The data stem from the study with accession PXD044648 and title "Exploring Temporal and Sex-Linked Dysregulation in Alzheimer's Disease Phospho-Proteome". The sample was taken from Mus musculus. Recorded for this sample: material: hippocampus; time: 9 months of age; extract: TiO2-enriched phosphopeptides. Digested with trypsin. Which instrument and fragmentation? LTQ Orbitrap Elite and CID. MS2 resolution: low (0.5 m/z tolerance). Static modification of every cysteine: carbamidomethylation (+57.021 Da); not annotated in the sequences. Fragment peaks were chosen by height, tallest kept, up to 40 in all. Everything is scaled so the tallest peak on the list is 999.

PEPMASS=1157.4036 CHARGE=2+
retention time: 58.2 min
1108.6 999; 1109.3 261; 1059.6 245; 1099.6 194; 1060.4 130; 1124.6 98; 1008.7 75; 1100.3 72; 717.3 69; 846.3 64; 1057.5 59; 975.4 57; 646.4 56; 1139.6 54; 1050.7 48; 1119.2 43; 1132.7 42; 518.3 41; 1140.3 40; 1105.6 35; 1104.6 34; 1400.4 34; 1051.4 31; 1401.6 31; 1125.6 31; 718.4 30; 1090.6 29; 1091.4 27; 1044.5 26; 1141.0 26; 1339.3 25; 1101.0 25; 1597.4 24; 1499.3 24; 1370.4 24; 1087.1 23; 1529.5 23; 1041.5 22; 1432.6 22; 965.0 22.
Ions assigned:
| m/z | ion |
|---|---|
| 518.3 | y4 |
| 646.4 | y5 |
| 717.3 | y6 |
| 718.4 | y6 isotope |
| 846.3 | y7 |
| 975.4 | y8 |
| 1057.5 | y18^2+ |
| 1108.6 | parent-H3PO4^2+ |
| 1339.3 | b12 |
| 1370.4 | b13-H3PO4 |
| 1400.4 | y11 |
| 1401.6 | y11 isotope |
| 1499.3 | b14-H3PO4 |
| 1529.5 | y12 |
| 1597.4 | b14 |
Proposed peptide: AESS(ph)DSGAES(ph)EEEEAQEELK
Probability correct: 45%
Runners-up: AESSDS(ph)GAES(ph)EEEEAQEELK (prob. 25%); AES(ph)SDSGAES(ph)EEEEAQEELK (prob. 15%)
Localization is not certain.
Source protein: Acyl-CoA-binding domain-containing protein 5 (Acbd5, Q5XG73)
Position in protein: 182-201
Taxon: Mus musculus